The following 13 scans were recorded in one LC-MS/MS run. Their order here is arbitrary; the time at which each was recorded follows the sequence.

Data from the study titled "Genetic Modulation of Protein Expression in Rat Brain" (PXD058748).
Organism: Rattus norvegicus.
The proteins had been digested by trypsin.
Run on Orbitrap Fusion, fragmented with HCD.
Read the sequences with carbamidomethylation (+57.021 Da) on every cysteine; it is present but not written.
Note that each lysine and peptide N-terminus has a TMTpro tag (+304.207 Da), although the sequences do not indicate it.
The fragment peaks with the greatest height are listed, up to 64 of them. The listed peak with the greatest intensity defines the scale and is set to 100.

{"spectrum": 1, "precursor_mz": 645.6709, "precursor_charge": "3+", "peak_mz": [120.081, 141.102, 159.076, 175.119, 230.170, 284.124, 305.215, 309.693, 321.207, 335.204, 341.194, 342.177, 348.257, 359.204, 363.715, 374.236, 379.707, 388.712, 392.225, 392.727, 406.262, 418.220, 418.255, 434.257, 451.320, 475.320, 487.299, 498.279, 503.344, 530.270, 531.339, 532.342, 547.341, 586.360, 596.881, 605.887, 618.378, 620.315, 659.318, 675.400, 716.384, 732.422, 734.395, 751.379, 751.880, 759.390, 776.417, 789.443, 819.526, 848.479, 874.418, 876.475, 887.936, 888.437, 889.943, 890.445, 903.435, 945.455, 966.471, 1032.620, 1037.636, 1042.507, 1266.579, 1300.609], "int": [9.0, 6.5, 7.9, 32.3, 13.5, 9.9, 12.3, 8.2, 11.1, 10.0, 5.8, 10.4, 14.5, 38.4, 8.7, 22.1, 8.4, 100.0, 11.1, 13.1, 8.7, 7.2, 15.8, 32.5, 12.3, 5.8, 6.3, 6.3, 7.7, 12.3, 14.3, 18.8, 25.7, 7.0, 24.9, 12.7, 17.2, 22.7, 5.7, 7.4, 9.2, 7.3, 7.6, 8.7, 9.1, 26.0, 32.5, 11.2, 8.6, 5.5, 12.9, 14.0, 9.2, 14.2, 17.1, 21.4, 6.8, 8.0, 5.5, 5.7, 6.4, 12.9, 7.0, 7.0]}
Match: ELAGGGSPADGGFRPSR
Reliability: firm
Peak annotations:
y1	175.119
y3	359.204
y7	776.417
y7++	388.712
y10++	530.270
y14++	659.318
y16++	751.379
b1	434.257
b2	547.341
b3	618.378
b4	675.400
b5	732.422
b6	789.443
b7	876.475
y3-H2O	341.194
y3-NH3	342.177
y4-NH3	498.279
y7-NH3	759.390
y7-H2O++	379.707
y8-NH3	874.418
y9-NH3	945.455
y10-NH3	1042.507
y14-NH3	1300.609
a1	406.262
a7	848.479
int. PAD	284.124
int. GGFR	418.220
Imm-F	120.081
cleaved tag	305.215
y16++ isotope	751.880
Retention time: 25.8 min

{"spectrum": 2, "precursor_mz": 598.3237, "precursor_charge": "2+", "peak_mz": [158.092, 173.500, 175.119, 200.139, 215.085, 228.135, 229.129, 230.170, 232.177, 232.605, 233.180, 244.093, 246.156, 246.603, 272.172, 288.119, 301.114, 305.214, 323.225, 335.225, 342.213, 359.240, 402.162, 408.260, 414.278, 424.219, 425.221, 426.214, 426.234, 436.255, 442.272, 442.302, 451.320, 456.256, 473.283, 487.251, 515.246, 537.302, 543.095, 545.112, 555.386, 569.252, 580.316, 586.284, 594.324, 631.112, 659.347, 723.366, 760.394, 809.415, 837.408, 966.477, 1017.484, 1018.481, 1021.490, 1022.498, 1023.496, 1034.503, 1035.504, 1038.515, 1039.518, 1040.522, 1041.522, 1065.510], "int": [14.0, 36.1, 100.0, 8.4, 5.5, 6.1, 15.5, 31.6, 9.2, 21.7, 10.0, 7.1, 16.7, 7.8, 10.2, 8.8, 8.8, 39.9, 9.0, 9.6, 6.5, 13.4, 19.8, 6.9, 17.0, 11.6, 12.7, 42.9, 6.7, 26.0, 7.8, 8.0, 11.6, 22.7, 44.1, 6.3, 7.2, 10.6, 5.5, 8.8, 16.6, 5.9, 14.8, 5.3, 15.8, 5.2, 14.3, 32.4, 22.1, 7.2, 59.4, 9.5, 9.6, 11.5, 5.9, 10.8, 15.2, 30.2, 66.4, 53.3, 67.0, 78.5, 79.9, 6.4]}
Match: MTGENIAR
Reliability: firm
Peak annotations:
y1	175.119
y2	246.156
y3	359.240
y4	473.283
y6	659.347
y7	760.394
b1	436.255
b2	537.302
b3	594.324
b4	723.366
b5	837.408
y1-NH3	158.092
y2-NH3	229.129
y3-NH3	342.213
y4-NH3	456.256
a1	408.260
a5	809.415
int. TGE	288.119
int. GEN	301.114
int. TGEN	402.162
cleaved tag	305.214
Retention time: 19.6 min

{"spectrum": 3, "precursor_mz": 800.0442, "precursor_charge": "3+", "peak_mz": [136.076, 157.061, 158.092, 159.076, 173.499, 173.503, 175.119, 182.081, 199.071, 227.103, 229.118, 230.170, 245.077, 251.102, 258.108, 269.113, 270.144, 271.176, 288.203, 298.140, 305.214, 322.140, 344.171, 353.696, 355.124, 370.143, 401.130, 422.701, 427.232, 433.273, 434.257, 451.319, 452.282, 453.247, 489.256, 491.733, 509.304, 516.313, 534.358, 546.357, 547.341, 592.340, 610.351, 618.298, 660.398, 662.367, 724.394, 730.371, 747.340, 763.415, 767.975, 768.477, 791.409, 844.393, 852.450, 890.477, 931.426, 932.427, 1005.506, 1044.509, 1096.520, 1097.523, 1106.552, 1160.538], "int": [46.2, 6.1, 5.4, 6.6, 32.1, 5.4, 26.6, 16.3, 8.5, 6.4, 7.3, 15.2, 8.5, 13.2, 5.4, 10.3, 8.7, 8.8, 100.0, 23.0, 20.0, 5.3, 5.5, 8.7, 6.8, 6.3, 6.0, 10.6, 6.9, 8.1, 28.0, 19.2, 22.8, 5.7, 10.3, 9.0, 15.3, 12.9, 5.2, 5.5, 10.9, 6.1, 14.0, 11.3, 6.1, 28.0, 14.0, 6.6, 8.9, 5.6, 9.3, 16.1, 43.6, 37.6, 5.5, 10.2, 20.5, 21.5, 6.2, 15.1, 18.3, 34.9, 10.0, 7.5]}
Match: EIDEVDM(ox)SDLSPEEQWR
Reliability: good
Peak annotations:
y1	175.119
y3	489.256
y4	618.298
y5	747.340
y6	844.393
y6++	422.701
y7	931.426
y8	1044.509
b1	434.257
b2	547.341
b3	662.367
b4	791.409
b5	890.477
b6	1005.506
y1-NH3	158.092
y2-NH3	344.171
a4	763.415
cleaved tag	305.214
y7 isotope	932.427
Retention time: 46.3 min

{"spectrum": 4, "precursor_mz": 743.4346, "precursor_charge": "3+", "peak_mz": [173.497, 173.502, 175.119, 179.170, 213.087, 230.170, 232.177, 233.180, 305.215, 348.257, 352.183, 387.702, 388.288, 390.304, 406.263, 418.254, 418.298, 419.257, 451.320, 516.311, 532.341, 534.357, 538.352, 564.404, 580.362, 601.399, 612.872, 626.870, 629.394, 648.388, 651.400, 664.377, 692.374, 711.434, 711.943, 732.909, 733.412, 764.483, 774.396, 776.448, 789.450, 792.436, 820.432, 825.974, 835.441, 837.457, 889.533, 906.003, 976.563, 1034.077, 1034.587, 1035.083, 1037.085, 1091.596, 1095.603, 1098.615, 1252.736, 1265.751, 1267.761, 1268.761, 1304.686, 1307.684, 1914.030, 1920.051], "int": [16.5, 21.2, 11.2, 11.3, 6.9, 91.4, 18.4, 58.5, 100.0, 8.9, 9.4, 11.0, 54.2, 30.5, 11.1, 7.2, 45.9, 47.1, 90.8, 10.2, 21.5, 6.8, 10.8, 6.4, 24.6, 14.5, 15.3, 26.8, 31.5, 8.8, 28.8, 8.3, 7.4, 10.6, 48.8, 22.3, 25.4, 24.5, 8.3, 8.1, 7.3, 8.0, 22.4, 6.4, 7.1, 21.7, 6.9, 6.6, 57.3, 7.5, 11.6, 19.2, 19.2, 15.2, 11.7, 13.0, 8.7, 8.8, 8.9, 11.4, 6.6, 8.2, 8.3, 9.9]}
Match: LNCQKPDIAEK
Reliability: firm
Peak annotations:
y1	451.320
y2	580.362
y3	651.400
y4	764.483
y6	976.563
y10++	906.003
b1	418.298
b2	532.341
b3	692.374
b4	820.432
b5	1252.736
b5++	626.870
b7++	732.909
b8++	789.450
a1	390.304
a3	664.377
a4	792.436
int. NCQK	835.441
cleaved tag	305.215
b7++ isotope	733.412
Retention time: 39.0 min

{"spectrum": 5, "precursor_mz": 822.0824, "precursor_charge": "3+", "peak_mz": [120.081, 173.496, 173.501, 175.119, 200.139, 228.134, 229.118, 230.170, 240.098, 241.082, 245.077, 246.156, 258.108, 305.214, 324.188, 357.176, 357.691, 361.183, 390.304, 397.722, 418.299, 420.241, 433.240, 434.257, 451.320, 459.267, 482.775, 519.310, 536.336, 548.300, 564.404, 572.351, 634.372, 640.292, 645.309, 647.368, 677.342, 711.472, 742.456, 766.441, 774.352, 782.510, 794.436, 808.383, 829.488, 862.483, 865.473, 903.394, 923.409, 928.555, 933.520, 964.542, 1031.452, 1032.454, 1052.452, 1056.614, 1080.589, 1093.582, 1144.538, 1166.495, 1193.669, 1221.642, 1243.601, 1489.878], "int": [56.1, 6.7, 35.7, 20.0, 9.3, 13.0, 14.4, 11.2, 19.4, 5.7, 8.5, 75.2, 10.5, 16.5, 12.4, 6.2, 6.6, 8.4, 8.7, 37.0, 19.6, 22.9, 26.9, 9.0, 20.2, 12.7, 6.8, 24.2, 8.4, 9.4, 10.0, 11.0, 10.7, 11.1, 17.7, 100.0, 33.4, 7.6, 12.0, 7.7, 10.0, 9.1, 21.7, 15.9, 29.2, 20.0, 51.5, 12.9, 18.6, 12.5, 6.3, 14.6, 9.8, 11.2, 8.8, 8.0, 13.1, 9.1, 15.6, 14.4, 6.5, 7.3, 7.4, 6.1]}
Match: DVQFAVEQVLQEEHFDAR
Reliability: firm
Peak annotations:
y1	175.119
y2	246.156
y3	361.183
y5	645.309
y6	774.352
y7	903.394
y8	1031.452
y9	1144.538
y10	1243.601
b1	420.241
b2	519.310
b3	647.368
b4	794.436
b5	865.473
b6	964.542
b7	1093.582
b8	1221.642
a4	766.441
int. VQ-CO	200.139
int. VQ	228.134
int. VE	229.118
int. EQ-H2O	240.098
int. EQ	258.108
int. VEQ	357.176
Imm-F	120.081
cleaved tag	305.214
y8 isotope	1032.454
Retention time: 90.5 min

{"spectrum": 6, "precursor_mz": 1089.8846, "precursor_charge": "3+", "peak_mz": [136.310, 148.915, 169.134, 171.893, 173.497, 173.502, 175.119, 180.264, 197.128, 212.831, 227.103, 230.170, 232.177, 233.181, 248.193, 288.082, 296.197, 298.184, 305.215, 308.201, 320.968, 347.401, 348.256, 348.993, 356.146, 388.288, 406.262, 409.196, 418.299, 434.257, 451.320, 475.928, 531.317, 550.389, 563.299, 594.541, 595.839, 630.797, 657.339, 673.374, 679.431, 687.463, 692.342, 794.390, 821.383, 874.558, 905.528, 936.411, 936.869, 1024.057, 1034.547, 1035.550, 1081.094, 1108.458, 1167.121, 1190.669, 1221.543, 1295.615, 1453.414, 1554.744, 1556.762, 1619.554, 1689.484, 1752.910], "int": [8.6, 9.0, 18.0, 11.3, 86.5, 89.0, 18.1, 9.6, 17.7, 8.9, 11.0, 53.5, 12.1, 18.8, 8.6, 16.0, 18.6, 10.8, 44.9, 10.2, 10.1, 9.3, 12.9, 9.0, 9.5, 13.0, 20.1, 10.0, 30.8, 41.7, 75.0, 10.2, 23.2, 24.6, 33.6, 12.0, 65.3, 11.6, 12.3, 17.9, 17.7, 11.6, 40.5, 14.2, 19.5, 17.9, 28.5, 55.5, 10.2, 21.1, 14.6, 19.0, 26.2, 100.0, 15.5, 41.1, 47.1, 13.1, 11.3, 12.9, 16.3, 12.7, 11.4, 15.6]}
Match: EEEEDGDLPVVAEFVDERPEEVK
Reliability: firm
Peak annotations:
y1	451.320
y2	550.389
y3	679.431
y5	905.528
y6++	531.317
y7	1190.669
y7++	595.839
y15++	1024.057
b1	434.257
b2	563.299
b3	692.342
b4	821.383
b5	936.411
b7	1108.458
b8	1221.543
a1	406.262
int. PV-CO	169.134
int. PV	197.128
int. PE	227.103
int. DGD	288.082
int. PVV	296.197
int. PEE	356.146
cleaved tag	305.215
Retention time: 82.7 min

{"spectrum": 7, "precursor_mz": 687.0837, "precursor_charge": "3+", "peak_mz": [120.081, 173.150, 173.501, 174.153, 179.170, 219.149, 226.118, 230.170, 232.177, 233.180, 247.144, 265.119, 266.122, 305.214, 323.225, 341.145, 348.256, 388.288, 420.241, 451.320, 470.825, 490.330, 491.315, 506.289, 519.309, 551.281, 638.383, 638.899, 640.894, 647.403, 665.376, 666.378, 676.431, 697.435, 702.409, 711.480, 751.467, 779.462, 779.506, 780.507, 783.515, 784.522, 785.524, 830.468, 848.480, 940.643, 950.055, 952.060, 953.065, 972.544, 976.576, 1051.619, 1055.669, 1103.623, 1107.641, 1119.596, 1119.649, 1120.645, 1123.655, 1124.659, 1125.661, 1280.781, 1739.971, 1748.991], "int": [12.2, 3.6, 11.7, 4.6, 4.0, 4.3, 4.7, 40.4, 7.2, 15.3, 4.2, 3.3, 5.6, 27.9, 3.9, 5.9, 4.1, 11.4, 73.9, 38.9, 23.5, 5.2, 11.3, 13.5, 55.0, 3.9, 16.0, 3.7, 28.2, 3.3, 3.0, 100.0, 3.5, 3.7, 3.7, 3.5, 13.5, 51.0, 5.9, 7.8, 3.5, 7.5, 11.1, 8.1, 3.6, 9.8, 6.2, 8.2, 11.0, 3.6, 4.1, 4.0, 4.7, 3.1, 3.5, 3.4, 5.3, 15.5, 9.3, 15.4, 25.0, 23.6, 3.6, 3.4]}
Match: DVFIPQDGKK
Reliability: firm
Peak annotations:
y1	451.320
y3	940.643
y3++	470.825
y4	1055.669
y6	1280.781
y6++	640.894
y7++	697.435
b1	420.241
b2	519.309
b3	666.378
b4	779.462
b7	1119.596
a2	491.315
a3	638.383
a4	751.467
int. VF-CO	219.149
int. PQ	226.118
int. VF	247.144
int. PQD	341.145
int. GK	490.330
int. PQDGK	830.468
Imm-F	120.081
cleaved tag	305.214
Retention time: 45.5 min

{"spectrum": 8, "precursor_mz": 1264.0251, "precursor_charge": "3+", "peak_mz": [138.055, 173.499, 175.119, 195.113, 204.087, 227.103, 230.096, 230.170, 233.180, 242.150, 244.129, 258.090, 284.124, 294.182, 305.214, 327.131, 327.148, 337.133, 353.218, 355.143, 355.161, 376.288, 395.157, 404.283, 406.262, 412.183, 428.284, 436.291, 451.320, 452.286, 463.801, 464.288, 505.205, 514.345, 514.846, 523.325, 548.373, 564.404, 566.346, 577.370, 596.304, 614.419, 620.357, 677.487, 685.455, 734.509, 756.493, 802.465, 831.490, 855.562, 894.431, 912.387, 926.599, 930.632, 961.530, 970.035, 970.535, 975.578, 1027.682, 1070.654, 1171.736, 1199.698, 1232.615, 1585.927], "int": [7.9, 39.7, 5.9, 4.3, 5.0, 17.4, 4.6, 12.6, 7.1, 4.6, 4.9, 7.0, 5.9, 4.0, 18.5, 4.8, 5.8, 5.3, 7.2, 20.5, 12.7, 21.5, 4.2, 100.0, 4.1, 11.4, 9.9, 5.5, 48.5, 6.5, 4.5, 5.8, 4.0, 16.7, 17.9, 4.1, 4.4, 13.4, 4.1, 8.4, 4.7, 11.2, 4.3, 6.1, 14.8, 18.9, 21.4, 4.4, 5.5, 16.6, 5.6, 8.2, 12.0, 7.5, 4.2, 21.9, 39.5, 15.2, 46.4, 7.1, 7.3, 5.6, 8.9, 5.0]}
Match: VPLAAVAGSEGPEQLQPPCPSQTGSPPVGLIK
Reliability: firm
Peak annotations:
y1	451.320
y2	564.404
y3	677.487
y4	734.509
y6	930.632
y7	1027.682
y7++	514.345
y9	1171.736
y16++	970.035
b1	404.283
b3	614.419
b4	685.455
b5	756.493
b6	855.562
b7	926.599
b9	1070.654
b10	1199.698
y9-H2O++	577.370
y16-NH3++	961.530
a1	376.288
int. PP	195.113
int. PE	227.103
int. PC-CO	230.096
int. QL	242.150
int. PC	258.090
int. EGP	284.124
int. PPV	294.182
int. PLAA	353.218
int. PPC	355.143
int. PEQ	355.161
int. GPEQ	412.183
int. PLAAV	452.286
int. PPVGL	464.288
int. PLAAVA	523.325
int. PEQLQ	596.304
cleaved tag	305.214
y7++ isotope	514.846
y16++ isotope	970.535
Retention time: 90.2 min

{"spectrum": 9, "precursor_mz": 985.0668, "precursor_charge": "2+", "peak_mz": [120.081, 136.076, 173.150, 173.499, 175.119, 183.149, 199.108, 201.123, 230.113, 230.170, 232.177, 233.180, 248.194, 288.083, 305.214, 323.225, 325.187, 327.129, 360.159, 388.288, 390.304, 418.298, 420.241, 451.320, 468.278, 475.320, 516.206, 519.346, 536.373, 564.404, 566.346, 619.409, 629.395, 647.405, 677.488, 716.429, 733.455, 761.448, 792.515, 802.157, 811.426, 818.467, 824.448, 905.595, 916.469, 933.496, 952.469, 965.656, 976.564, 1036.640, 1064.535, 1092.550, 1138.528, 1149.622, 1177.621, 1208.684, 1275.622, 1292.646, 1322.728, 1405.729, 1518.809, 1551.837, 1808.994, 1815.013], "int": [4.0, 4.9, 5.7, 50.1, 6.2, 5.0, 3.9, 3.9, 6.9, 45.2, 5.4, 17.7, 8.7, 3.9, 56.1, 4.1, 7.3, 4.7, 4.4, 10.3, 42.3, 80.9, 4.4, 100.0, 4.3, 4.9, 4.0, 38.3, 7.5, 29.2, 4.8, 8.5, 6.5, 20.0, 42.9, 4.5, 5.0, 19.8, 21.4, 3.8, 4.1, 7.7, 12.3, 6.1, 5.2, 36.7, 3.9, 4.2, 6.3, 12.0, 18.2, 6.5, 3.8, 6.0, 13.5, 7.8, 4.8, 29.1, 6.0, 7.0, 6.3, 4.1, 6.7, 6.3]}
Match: LTQNGDMLDLLK
Reliability: firm
Peak annotations:
y1	451.320
y2	564.404
y3	677.488
y4	792.515
y5	905.595
y6	1036.640
y8	1208.684
y9	1322.728
y11	1551.837
b1	418.298
b2	519.346
b3	647.405
b4	761.448
b5	818.467
b6	933.496
b7	1064.535
b8	1177.621
b9	1292.646
b10	1405.729
b11	1518.809
b3-H2O	629.395
b6-NH3	916.469
b9-NH3	1275.622
a1	390.304
a3	619.409
a4	733.455
a8	1149.622
int. TQ	230.113
int. DML	360.159
cleaved tag	305.214
Retention time: 88.0 min

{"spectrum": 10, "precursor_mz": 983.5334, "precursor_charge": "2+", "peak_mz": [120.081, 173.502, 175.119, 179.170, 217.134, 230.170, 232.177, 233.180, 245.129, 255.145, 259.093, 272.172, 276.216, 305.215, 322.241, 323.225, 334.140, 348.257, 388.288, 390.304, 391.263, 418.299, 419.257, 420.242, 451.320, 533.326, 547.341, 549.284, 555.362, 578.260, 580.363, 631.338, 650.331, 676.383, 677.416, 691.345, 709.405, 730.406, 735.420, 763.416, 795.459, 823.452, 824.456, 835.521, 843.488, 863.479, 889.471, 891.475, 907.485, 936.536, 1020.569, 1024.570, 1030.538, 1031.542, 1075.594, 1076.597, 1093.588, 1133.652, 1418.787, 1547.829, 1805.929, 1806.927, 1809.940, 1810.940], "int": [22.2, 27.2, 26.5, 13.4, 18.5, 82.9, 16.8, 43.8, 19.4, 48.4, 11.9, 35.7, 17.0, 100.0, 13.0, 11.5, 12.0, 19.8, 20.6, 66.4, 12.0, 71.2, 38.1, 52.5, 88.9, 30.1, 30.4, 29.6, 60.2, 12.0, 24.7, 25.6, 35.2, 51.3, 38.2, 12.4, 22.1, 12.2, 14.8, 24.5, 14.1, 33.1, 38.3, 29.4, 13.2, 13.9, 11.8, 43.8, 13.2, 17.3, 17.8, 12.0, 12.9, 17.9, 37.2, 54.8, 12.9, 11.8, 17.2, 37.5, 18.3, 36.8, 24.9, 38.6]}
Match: DETLQPFFEGLLPR
Reliability: firm
Peak annotations:
y1	175.119
y2	272.172
y5	555.362
y9	1075.594
b1	420.242
b2	549.284
b3	650.331
b4	763.416
b5	891.475
y2-NH3	255.145
a4	735.420
a5	863.479
int. FEG	334.140
int. PFFEG	578.260
int. PFFEGL	691.345
Imm-F	120.081
cleaved tag	305.215
Retention time: 94.3 min

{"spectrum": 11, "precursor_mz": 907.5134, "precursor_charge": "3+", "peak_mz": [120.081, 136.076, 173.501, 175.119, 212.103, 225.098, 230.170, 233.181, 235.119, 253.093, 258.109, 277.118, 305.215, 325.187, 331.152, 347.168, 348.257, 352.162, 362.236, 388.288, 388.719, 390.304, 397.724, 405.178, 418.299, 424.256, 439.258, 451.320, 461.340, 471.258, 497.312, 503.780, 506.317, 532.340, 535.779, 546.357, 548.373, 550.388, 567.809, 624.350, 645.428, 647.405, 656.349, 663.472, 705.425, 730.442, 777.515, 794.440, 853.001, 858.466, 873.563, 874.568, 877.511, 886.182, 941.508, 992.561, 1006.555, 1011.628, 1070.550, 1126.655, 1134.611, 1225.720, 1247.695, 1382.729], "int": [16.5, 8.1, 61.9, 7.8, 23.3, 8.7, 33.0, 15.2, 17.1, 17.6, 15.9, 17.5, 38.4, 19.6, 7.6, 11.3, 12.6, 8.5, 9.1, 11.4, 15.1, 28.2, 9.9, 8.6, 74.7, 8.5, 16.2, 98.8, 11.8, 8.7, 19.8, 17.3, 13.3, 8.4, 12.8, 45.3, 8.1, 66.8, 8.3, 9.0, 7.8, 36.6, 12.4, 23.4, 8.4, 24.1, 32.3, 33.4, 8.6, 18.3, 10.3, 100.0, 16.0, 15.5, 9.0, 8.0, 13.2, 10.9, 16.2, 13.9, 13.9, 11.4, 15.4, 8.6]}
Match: IQTM(ox)FEQLALVDHPNIVK
Reliability: firm
Peak annotations:
y1	451.320
y2	550.388
y3	663.472
y4	777.515
y5	874.568
y6	1011.628
y6++	506.317
y7	1126.655
y8	1225.720
y10++	705.425
b1	418.299
b2	546.357
b3	647.405
b4	794.440
b5	941.508
b6	1070.550
b9	1382.729
b4-CH4SO	730.442
b5-CH4SO	877.511
b6-CH4SO	1006.555
b7-CH4SO	1134.611
b8-CH4SO	1247.695
a1	390.304
parent-CH4SO+++	886.182
int. PN	212.103
int. DH-CO	225.098
int. HP	235.119
int. DH	253.093
int. EQ	258.109
int. FE	277.118
int. PNI	325.187
int. VDH	352.162
int. FEQ	405.178
int. PNIV	424.256
Imm-F	120.081
cleaved tag	305.215
Retention time: 85.3 min

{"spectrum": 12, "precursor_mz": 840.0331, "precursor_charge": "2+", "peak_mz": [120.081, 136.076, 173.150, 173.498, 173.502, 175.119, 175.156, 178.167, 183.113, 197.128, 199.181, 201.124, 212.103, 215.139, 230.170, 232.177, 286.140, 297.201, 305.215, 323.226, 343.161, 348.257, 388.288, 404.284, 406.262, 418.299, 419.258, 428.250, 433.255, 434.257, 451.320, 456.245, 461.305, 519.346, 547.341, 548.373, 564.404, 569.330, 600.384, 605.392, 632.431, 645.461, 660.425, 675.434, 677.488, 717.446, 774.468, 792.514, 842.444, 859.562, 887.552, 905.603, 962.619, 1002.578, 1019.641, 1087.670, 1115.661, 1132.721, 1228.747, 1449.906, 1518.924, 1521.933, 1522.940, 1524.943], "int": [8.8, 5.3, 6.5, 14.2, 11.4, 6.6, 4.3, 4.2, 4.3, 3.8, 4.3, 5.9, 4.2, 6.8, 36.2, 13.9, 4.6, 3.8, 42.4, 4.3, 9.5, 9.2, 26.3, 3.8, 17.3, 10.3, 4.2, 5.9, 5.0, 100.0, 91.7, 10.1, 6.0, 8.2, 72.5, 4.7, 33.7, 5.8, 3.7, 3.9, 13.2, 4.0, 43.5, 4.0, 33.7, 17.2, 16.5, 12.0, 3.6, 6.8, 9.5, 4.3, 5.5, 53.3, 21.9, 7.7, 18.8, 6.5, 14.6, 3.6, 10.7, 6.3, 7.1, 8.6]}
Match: ELLNIDLIK
Reliability: firm
Peak annotations:
y1	451.320
y2	564.404
y3	677.488
y4	792.514
y5	905.603
y6	1019.641
y7	1132.721
b1	434.257
b2	547.341
b3	660.425
b4	774.468
b5	887.552
b6	1002.578
b7	1115.661
b8	1228.747
a1	406.262
a2	519.346
a3	632.431
a5	859.562
a7	1087.670
int. NID	343.161
int. LNID	456.245
cleaved tag	305.215
Retention time: 86.8 min

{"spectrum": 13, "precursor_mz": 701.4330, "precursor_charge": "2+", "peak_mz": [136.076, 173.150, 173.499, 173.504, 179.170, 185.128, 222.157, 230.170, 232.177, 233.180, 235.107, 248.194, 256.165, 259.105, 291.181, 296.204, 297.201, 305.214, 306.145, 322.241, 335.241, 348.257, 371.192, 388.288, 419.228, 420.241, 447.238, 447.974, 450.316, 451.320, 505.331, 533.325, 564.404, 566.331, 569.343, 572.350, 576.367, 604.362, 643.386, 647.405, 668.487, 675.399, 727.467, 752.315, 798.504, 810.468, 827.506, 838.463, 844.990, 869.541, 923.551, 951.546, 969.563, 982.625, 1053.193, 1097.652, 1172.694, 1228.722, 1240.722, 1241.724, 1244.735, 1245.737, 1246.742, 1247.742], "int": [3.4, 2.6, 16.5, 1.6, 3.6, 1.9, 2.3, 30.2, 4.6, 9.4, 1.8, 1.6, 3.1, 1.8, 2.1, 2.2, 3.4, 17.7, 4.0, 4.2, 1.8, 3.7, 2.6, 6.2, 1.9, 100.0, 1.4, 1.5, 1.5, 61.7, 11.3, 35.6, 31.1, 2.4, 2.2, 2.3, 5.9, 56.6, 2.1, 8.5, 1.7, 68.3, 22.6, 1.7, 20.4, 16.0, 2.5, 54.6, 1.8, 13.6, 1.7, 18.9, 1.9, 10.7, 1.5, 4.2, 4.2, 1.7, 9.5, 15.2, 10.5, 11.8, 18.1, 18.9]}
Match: DIAAYIK
Reliability: firm
Peak annotations:
y1	451.320
y2	564.404
y3	727.467
y4	798.504
y5	869.541
y6	982.625
b1	420.241
b2	533.325
b3	604.362
b4	675.399
b5	838.463
b6	951.546
a2	505.331
a3	576.367
a4	647.405
a5	810.468
a6	923.551
int. IA	185.128
int. AY	235.107
int. IAA	256.165
int. AAY	306.145
int. IAAY	419.228
Imm-Y	136.076
cleaved tag	305.214
Retention time: 59.4 min